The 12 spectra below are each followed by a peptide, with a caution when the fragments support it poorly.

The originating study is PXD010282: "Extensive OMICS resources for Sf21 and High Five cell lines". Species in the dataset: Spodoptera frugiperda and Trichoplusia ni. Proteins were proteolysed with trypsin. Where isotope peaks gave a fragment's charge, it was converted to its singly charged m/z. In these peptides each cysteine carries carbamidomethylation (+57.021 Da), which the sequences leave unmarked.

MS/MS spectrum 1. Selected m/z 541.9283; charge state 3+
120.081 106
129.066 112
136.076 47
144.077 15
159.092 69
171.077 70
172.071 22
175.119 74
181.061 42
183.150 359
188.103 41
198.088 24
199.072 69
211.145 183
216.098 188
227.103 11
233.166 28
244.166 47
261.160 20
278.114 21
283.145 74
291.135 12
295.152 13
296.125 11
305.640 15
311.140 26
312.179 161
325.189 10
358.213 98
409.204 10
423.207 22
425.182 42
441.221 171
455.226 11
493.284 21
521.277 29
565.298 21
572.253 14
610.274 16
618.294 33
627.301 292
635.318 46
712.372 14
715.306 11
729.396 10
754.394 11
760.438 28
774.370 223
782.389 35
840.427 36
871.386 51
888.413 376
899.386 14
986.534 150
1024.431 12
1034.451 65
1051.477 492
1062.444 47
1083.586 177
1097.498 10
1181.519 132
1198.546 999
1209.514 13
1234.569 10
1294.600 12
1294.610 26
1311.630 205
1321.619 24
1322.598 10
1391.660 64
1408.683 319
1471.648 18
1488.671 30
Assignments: 175.12 y1, 312.18 y2, 441.22 y3, 627.30 y4, 774.37 y5, 888.41 y6, 1051.48 y7, 1198.55 y8, 1311.63 y9, 1408.68 y10, 216.10 b2, 295.15 y2-NH3, 423.21 y3-H2O, 610.27 y4-NH3, 305.64 y4-NH3 2+, 871.39 y6-NH3, 1034.45 y7-NH3, 1181.52 y8-NH3, 1391.66 y10-NH3, 198.09 b2-H2O, 199.07 b2-NH3, 296.13 b3-NH3, 1294.60 b10-H2O, 188.10 a2, 183.15 int(PI-CO), 211.15 int(PI), 233.17 int(IF-CO), 261.16 int(IF), 278.11 int(YN), 283.15 int(FY-CO), 311.14 int(FY), 325.19 int(NPI), 358.21 int(PIF), 425.18 int(FYN), 521.28 int(PIFY), 572.25 int(FYNF), 635.32 int(PIFYN), 782.39 int(PIFYNF), 120.08 Imm-F, 136.08 Imm-Y, 159.09 Imm-W
Candidates:
- TNPIFYNFWEHR, probability 99%
Calculated mass: 1622.7630 Da; Mass error: +0.0 ppm; Observed mass: 1622.763 Da

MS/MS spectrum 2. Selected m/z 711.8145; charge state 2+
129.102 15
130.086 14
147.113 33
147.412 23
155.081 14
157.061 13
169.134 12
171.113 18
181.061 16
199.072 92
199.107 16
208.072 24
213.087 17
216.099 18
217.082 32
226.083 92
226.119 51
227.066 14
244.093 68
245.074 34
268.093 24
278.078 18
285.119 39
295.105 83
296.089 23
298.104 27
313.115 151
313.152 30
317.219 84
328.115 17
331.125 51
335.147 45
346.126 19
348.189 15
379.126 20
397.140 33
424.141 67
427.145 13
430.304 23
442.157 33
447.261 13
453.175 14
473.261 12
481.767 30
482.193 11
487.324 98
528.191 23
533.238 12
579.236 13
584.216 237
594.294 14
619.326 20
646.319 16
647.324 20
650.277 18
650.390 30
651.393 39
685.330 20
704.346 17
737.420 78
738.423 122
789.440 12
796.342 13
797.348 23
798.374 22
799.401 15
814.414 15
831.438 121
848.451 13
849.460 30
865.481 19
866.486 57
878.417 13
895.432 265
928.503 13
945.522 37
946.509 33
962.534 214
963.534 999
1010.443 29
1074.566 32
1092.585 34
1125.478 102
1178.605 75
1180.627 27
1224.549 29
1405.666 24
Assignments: 147.11 y1, 348.19 y3, 447.26 y4, 594.29 y5, 798.37 y7, 895.43 y8, 298.10 b3, 427.15 b4, 528.19 b5, 129.10 y1-H2O, 130.09 y1-NH3, 831.44 y8-CH4SO, 878.42 y8-NH3, 155.08 a2
Candidates:
- [Gln->pyro-Glu]-QADETPGFM[Oxidation]VNSK, probability 90%
Calculated mass: 1421.6133 Da; Mass error: +0.8 ppm; Protein's organism: Trichoplusia ni; Observed mass: 1421.614 Da

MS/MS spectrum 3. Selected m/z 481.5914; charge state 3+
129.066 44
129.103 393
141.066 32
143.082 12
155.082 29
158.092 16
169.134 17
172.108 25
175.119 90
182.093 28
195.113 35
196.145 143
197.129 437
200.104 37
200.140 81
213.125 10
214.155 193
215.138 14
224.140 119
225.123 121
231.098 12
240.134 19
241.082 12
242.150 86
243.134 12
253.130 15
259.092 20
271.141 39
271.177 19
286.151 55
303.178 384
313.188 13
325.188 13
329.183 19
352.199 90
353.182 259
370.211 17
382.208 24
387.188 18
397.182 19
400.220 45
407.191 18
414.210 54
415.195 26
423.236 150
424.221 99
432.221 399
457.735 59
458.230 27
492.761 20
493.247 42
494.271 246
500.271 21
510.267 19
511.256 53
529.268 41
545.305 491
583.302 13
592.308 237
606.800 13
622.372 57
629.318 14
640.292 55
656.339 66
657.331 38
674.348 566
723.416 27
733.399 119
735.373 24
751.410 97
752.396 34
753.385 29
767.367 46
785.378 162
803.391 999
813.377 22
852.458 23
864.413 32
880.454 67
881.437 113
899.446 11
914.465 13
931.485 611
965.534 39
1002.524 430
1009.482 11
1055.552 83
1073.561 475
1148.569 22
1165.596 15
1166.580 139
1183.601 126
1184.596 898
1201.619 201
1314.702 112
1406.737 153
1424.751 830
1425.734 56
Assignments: 175.12 y1, 303.18 y2, 432.22 y3, 545.31 y4, 674.35 y5, 803.39 y6, 931.49 y7, 1002.52 y8, 1073.56 y9, 1201.62 y10, 1314.70 y11, 242.15 b2, 370.21 b3, 158.09 y1-NH3, 286.15 y2-NH3, 414.21 y3-H2O, 415.20 y3-NH3, 656.34 y5-H2O, 785.38 y6-H2O, 914.47 y7-NH3, 457.74 y7-NH3 2+, 492.76 y8-H2O 2+, 493.25 y8-NH3 2+, 1055.55 y9-H2O, 1183.60 y10-H2O, 1184.60 y10-NH3, 592.31 y10-H2O 2+, 224.14 b2-H2O, 225.12 b2-NH3, 352.20 b3-H2O, 353.18 b3-NH3, 423.24 b4-H2O, 424.22 b4-NH3, 494.27 b5-H2O, 622.37 b6-H2O, 751.41 b7-H2O, 752.40 b7-NH3, 880.45 b8-H2O, 881.44 b8-NH3, 214.16 a2, 143.08 int(AA), 172.11 int(QA-CO), 200.10 int(QA), 200.14 int(AK), 215.14 int(EL-CO), 231.10 int(EE-CO), 241.08 int(EE-H2O), 243.13 int(EL), 259.09 int(EE), 271.14 int(QAA), 271.18 int(AAK), 313.19 int(LQA), 329.18 int(AKE), 387.19 int(KEE), 400.22 int(AAKE), 500.27 int(KEEL)
Candidates:
- QLQAAKEELEQR, probability 99%
Calculated mass: 1441.7525 Da; Mass error: -0.1 ppm; Observed mass: 1441.752 Da

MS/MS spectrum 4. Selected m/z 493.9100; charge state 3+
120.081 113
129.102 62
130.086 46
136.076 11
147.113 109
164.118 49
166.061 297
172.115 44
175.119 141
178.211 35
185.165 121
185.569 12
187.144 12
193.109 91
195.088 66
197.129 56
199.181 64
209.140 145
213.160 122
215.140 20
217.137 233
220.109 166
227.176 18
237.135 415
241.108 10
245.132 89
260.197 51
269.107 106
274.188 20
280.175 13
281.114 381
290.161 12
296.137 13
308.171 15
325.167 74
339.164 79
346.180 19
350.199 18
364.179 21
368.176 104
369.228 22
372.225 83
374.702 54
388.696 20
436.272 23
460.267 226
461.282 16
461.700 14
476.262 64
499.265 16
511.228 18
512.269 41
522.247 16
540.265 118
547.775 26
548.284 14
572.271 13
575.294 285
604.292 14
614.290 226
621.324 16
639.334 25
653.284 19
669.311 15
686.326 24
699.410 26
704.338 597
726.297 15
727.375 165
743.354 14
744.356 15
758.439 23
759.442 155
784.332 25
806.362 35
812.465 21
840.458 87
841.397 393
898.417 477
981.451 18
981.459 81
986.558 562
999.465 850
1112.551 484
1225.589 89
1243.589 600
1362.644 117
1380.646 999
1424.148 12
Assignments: 175.12 y1, 274.19 y2, 460.27 y3, 575.29 y4, 704.34 y5, 841.40 y6, 898.42 y7, 999.47 y8, 1112.55 y9, 1243.59 y10, 1380.65 y11, 237.14 b2, 368.18 b3, 639.33 b6, 388.70 b7 2+, 686.33 y5-H2O, 981.45 y8-H2O, 547.78 y9-H2O 2+, 1225.59 y10-H2O, 1362.64 y11-H2O, 621.32 b6-H2O, 209.14 a2, 187.14 int(LT-CO), 195.09 int(GH), 197.13 int(LT-H2O), 215.14 int(LT), 217.14 int(ML-CO), 245.13 int(ML), 269.11 int(HM), 296.14 int(TGH), 346.18 int(MLT)
Candidates:
- VHMLTGHEDWVR, probability 99%
Calculated mass: 1478.7089 Da; Mass error: -0.5 ppm; Protein's organism: Trichoplusia ni; Observed mass: 1478.708 Da

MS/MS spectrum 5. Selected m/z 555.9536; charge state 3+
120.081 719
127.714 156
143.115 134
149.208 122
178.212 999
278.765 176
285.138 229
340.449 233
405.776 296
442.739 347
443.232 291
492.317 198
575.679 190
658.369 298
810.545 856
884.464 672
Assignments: 658.37 y6, 884.46 y8, 442.74 y8 2+, 120.08 Imm-F
Candidates:
- QFM[Oxidation]VLFPEGGFLHK, probability 60%
Observed mass: 1664.839 Da

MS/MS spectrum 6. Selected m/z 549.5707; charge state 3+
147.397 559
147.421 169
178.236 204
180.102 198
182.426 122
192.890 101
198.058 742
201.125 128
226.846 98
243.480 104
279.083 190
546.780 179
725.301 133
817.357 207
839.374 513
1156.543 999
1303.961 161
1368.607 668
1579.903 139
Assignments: 817.36 y7, 1156.54 y10, 1368.61 y12, 279.08 b2
Candidates:
- MM[Oxidation]PDPLEHATGM[Oxidation]ER, probability 35%
- M[Oxidation]MPDPLEHATGM[Oxidation]ER, probability 25%
Observed mass: 1645.690 Da

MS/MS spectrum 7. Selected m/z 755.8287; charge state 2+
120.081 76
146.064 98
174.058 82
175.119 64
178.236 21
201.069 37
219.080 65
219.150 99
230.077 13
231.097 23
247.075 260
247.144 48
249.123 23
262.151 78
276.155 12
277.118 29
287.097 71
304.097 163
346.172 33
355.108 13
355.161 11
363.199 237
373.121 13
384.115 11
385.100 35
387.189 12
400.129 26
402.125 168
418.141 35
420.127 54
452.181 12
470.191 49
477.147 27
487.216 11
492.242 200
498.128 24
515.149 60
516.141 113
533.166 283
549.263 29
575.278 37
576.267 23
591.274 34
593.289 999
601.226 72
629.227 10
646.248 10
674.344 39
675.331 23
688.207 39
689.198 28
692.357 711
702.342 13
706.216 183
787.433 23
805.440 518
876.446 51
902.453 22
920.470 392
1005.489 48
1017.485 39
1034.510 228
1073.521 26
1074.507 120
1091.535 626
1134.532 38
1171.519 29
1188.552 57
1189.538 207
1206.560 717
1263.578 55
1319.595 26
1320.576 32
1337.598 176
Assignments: 175.12 y1, 262.15 y2, 363.20 y3, 492.24 y4, 593.29 y5, 692.36 y6, 805.44 y7, 920.47 y8, 1034.51 y9, 1091.54 y10, 1206.56 y11, 1337.60 y12, 174.06 b1, 420.13 b3, 477.15 b4, 706.22 b6, 346.17 y3-NH3, 575.28 y5-H2O, 576.27 y5-NH3, 674.34 y6-H2O, 675.33 y6-NH3, 787.43 y7-H2O, 902.45 y8-H2O, 1017.49 y9-NH3, 1073.52 y10-H2O, 1074.51 y10-NH3, 1188.55 y11-H2O, 1189.54 y11-NH3, 1319.60 y12-H2O, 1320.58 y12-NH3, 688.21 b6-H2O, 146.06 a1, 219.08 int(MD-CO), 230.08 int(ND), 231.10 int(TE), 247.08 int(MD), 287.10 int(DGN), 304.10 int(MDG), 402.13 int(DGND), 418.14 int(MDGN)
Candidates:
- [Acetyl]-MMDGNDLVTETSR, probability 99%
Calculated mass: 1509.6439 Da; Mass error: -0.7 ppm; Observed mass: 1509.643 Da

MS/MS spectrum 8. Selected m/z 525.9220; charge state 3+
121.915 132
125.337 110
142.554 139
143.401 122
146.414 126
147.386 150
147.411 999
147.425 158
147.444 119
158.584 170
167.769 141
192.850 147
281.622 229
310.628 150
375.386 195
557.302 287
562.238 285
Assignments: 557.30 y5, 562.24 b5, 281.62 b5 2+
Candidates:
- HSAHELTENPTPSR, probability 60%
Observed mass: 1574.744 Da

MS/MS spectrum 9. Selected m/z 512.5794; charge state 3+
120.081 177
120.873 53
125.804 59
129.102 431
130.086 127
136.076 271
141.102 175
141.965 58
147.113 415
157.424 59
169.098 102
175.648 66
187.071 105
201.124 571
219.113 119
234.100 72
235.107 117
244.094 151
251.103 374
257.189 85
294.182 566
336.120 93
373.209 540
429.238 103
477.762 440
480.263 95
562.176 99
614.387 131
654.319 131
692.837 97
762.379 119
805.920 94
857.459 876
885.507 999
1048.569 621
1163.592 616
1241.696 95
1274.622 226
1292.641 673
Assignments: 147.11 y1, 373.21 y3, 614.39 y5, 885.51 y8, 1048.57 y9, 1163.59 y10, 1292.64 y11, 244.09 b3, 129.10 y1-H2O, 130.09 y1-NH3, 1274.62 y11-H2O, 187.07 int(GE), 336.12 int(DYG), 136.08 Imm-Y
Candidates:
- GGEEDYGDVLKPEK, probability 99%
Calculated mass: 1534.7151 Da; Mass error: +0.8 ppm; Observed mass: 1534.716 Da

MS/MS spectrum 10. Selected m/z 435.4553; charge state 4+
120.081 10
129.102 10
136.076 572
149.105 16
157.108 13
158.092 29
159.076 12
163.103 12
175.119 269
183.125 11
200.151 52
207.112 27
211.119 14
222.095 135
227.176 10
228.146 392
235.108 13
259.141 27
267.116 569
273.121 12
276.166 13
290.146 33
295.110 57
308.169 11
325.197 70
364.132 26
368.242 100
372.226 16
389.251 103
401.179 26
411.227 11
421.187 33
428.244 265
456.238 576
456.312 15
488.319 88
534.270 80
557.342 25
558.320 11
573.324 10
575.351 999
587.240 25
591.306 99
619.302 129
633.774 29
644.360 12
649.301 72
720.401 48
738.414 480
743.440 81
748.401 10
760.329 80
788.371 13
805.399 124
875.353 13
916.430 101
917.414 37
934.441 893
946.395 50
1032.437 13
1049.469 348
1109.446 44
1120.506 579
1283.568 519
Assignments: 175.12 y1, 290.15 y2, 421.19 y3, 534.27 y4, 649.30 y5, 805.40 y6, 934.44 y7, 1049.47 y8, 1120.51 y9, 1283.57 y10, 228.15 b2, 325.20 b3, 163.10 b3 2+, 456.24 b4, 619.30 b5, 157.11 y1-H2O, 158.09 y1-NH3, 273.12 y2-NH3, 788.37 y6-NH3, 916.43 y7-H2O, 917.41 y7-NH3, 1032.44 y8-NH3, 633.77 y10-NH3 2+, 211.12 b2-NH3, 308.17 b3-NH3, 200.15 a2, 428.24 a4, 591.31 a5, 207.11 int(YA-CO), 235.11 int(YA), 267.12 int(MY-CO), 295.11 int(MY), 401.18 int(DER), 136.08 Imm-Y
Candidates:
- RAPMYADERDLMDR, probability 99%
Calculated mass: 1737.7927 Da; Mass error: -0.3 ppm; Protein's organism: Trichoplusia ni; Observed mass: 1737.792 Da

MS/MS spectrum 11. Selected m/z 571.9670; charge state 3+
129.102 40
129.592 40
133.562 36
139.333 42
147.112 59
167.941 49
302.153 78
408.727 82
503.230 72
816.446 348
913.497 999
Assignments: 147.11 y1, 816.45 y8, 408.73 y8 2+, 913.50 y9, 503.23 b5, 129.10 y1-H2O
Candidates:
- M[Oxidation]INAGVQAPPETVAATK, probability 90%
Calculated mass: 1712.8767 Da; Mass error: +1.4 ppm; Protein's organism: Trichoplusia ni; Observed mass: 1712.879 Da

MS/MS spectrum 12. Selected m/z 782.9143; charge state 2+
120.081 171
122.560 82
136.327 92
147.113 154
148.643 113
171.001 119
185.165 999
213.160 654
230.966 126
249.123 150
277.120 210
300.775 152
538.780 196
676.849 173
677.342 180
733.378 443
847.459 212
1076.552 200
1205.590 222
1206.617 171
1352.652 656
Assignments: 147.11 y1, 847.46 y7, 1076.55 y9, 538.78 y9 2+, 1205.59 y10, 1352.65 y11, 676.85 y11 2+, 733.38 y12 2+, 213.16 b2, 185.17 a2, 249.12 int(FE-CO), 277.12 int(FE), 120.08 Imm-F
Candidates:
- VLFETQSDKLEQK, probability 99%
Calculated mass: 1563.8144 Da; Mass error: -0.2 ppm; Protein's organism: Trichoplusia ni; Observed mass: 1563.814 Da